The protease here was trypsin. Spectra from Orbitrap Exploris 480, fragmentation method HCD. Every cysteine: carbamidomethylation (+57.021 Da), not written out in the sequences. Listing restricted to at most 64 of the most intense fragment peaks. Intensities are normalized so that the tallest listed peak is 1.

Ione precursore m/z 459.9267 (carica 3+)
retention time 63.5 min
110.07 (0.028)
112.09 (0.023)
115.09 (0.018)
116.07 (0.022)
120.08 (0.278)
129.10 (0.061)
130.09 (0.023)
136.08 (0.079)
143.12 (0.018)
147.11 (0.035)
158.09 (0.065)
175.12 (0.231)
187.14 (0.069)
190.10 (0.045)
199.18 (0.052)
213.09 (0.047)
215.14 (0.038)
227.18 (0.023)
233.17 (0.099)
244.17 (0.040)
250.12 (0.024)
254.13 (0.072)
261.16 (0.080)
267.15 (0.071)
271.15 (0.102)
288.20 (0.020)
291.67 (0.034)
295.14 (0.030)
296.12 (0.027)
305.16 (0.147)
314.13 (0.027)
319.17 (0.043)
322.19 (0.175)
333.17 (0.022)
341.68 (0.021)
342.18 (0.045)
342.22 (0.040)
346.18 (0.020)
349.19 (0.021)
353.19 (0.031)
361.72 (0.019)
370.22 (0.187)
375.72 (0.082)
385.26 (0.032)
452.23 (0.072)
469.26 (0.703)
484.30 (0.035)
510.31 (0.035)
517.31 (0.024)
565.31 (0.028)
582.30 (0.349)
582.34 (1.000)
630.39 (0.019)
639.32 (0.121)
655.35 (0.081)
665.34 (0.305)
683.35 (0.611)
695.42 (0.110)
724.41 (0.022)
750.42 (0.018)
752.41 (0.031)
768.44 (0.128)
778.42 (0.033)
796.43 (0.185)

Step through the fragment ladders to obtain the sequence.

The precursor at m/z 459.9267, charge 3+, has a neutral mass of 1376.758 Da.

From the C-terminus, the y series, with water plus one proton (19.018) as its origin:
y1 175.12: +156.10 = R
y2 322.19: +147.07 = F
y3 469.26: +147.07 = F
y4 582.34: +113.08 = L/I
y5 695.42: +113.08 = L/I
The last y ion falls 682.35 short of MH+, which corresponds to a gap, left open

Take a proton (1.007) as the start and read the b series from the N-terminus:
b2 271.15: +270.14 = a gap, perhaps N + R
b3 370.22: +99.07 = V
b5 582.30: +212.08 = a gap, perhaps D + P
b6 683.35: +101.05 = T
b7 796.43: +113.08 = L/I

Result: {270.14}V{212.08}TLLFFR, incomplete where a mass is shown. Each L may be isoleucine.

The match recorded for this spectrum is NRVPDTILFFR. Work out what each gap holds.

270.14 Da is NR, whose residues add up to 270.144.
212.08 Da is PD, whose residues add up to 212.080.
Whole peptide: calculated 1376.756 Da, measured 1376.758.

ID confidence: 99%
Peak identities: y1 = 175.12, y2 = 322.19, y3 = 469.26, y4 = 582.34, y4++ = 291.67, y5 = 695.42, b2 = 271.15, b3 = 370.22, b5 = 582.30, b6 = 683.35, b6++ = 342.18, b7 = 796.43, y1-NH3 = 158.09, y2-NH3 = 305.16, y3-NH3 = 452.23, y4-NH3 = 565.31, b2-NH3 = 254.13, b3-NH3 = 353.19, b6-H2O = 665.34, b6-H2O++ = 333.17, b7-H2O = 778.42, a3 = 342.22, a6 = 655.35, a7 = 768.44, internal TI-CO = 187.14, internal IL-CO = 199.18, internal PD = 213.09, internal TI = 215.14, internal IL = 227.18, internal LF-CO = 233.17, internal LF = 261.16, internal FF-CO = 267.15, internal FF = 295.14, internal PDT-H2O = 296.12, internal PDT = 314.13, immonium R-NH3 = 112.09, immonium F = 120.08